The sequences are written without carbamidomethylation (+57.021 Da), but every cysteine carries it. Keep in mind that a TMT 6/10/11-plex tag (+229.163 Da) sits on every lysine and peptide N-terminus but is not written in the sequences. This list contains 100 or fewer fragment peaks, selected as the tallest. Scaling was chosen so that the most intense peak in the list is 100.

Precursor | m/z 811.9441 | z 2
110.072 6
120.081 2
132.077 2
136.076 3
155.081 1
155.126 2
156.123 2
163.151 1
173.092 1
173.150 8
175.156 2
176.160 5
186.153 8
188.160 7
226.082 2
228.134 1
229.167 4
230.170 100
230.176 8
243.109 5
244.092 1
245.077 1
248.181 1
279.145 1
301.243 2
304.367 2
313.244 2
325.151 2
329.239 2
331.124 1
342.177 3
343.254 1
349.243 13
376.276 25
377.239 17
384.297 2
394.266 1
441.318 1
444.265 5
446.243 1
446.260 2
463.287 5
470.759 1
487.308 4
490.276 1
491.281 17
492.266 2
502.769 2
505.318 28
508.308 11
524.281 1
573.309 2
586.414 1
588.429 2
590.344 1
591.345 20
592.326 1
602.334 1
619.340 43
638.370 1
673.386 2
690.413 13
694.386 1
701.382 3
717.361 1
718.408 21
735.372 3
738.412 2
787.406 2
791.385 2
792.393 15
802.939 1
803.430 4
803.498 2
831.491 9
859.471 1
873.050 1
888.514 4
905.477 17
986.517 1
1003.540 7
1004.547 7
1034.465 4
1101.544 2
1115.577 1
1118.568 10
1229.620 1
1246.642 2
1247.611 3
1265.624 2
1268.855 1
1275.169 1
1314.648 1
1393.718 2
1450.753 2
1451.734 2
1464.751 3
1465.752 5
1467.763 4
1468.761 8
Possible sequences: {"FNQVLGDDEK": "99%"}
PTMs: only the fixed ones | Chemical formula: C66[13C]8H117N15[15N]2O23 | Theoretical neutral mass: 1621.8717 Da | Intensity explained: 72% | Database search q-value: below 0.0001 | From protein: Sister chromatid cohesion protein PDS5 homolog A (PDS5A, Q29RF7)
Identified fragments:
- 376.276: y1
- 505.318: y2
- 735.372: y4
- 792.393: y5
- 905.477: y6
- 1004.547: y7
- 1246.642: y9
- 377.239: b1
- 491.281: b2
- 619.340: b3
- 718.408: b4
- 831.491: b5
- 888.514: b6
- 1003.540: b7
- 1118.568: b8
- 1247.611: b9
- 487.308: y2-H2O
- 602.334: y3-H2O
- 717.361: y4-H2O
- 1115.577: y8-NH3
- 701.382: b4-NH3
- 986.517: b7-NH3
- 1101.544: b8-NH3
- 349.243: a1
- 463.287: a2
- 591.345: a3
- 690.413: a4
- 803.498: a5
- 802.939: precursor-H2O^2
- 803.430: precursor-NH3^2
- 228.134: internal QV
- 243.109: internal NQ
- 245.077: internal DE
- 342.177: internal NQV
- 120.081: immonium F
- 230.170: intact tag
Probably mixed in: VDEMSQDIVK (2+, m/z 811.45): b2 444.265, b3 573.309, y3 588.429, b5 791.385, b7 1034.465

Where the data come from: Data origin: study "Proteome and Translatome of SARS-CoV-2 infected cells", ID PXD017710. The sample is from Homo sapiens. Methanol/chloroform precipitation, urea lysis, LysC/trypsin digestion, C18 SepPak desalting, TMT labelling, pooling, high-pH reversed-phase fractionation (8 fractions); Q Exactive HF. Sample details: run type: fraction series; material: cells; fraction: 3. Protein digestion was performed with trypsin. The instrument was Q Exactive HF, and the fragmentation method was HCD.